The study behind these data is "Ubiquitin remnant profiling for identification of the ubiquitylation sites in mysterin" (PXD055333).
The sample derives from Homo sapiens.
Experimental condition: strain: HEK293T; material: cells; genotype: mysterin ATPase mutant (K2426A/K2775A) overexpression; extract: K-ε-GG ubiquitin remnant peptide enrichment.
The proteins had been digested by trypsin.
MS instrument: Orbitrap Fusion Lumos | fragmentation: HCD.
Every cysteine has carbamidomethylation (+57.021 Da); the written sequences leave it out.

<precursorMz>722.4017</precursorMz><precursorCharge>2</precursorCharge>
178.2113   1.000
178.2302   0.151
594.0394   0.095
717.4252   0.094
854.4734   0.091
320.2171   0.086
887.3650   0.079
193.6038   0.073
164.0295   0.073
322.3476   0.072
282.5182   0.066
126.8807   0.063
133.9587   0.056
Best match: VTEFLHQSK(+114.04)LK
Match probability: 55%
Runners-up: -
What each peak is:
y5: 717.4252
y6: 854.4734